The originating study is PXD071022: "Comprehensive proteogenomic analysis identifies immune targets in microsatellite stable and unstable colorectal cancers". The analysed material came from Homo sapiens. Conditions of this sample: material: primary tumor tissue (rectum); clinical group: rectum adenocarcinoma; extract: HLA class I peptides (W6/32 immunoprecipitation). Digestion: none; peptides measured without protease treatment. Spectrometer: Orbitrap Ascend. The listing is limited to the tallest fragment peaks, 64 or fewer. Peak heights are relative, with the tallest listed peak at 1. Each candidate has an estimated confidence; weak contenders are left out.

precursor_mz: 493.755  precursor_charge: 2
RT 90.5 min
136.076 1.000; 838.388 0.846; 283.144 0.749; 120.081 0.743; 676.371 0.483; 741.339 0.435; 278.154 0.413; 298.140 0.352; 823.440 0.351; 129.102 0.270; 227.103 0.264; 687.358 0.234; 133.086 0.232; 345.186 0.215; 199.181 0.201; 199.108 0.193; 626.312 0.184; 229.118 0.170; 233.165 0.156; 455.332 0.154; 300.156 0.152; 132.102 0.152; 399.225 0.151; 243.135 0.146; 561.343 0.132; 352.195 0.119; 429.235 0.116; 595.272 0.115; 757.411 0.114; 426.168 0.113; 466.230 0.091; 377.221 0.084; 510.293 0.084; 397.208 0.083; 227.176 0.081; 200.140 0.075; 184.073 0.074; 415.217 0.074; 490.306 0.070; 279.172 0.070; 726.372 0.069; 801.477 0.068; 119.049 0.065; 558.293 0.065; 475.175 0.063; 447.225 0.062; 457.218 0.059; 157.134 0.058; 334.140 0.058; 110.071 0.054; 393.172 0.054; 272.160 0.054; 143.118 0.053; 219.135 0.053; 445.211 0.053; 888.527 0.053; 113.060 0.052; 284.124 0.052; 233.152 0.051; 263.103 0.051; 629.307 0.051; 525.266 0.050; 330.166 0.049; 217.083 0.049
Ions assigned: 136.076 is imm Y; 283.144 is a2; 120.081 is imm F; 676.371 is y6; 278.154 is y2; 823.440 is y7; 300.156 is int(DAL); 399.225 is int(DALV); 561.343 is y5; 426.168 is b3; 377.221 is y3; 490.306 is y4; 447.225 is int(FDAL); 334.140 is int(FDA)
Sequences that fit:
- YFDALVKM | very strong, 99%
Mods: none
Monoisotopic mass: 985.4943 Da
Matched intensity: 41%
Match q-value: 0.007
Protein match: BAR/IMD domain-containing adapter protein 2 (BAIAP2, Q9UQB8)
Species: Homo sapiens
Order taken from the database: K7-M8